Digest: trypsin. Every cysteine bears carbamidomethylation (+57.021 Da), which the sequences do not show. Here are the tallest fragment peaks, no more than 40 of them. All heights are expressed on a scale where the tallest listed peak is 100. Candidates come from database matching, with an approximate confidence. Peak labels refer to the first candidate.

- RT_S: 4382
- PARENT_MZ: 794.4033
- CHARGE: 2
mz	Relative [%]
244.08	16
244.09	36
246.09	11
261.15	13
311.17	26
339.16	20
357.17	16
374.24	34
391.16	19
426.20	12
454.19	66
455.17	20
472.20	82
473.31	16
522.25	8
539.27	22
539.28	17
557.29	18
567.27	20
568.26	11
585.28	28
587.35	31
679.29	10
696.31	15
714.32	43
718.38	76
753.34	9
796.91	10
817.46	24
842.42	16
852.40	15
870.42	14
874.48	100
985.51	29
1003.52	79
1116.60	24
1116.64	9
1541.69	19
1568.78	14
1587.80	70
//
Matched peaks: 374.24 = y3 +LNK, 473.31 = y4 +V, 587.35 = y5 +N, 718.38 = y6 +M, 817.46 = y7 +V, 874.48 = y8 +G, 1003.52 = y9 +E, 1116.60 = y10 +I, 244.09 = b2 +EN, 472.20 = b4 +LD, 585.28 = b5 +I, 714.32 = b6 +E, 870.42 = b8 +GV, 985.51 = y9-H2O, 339.16 = b3-H2O, 454.19 = b4-H2O, 455.17 = b4-NH3, 567.27 = b5-H2O, 568.26 = b5-NH3, 696.31 = b6-H2O, 753.34 = b7-H2O, 852.40 = b8-H2O, 557.29 = a5, 842.42 = a8, 1587.80 = p, 246.09 = int. MN
Proposed sequence: ENLDIEGVMNVLNK (confidence 0.99)
Elemental formula: C67H114N18O24S | Monoisotopic mass: 1586.7974 Da | Precursor error: -3.4 ppm | Matched intensity: 81% | Precursor neutral mass: 1586.792 Da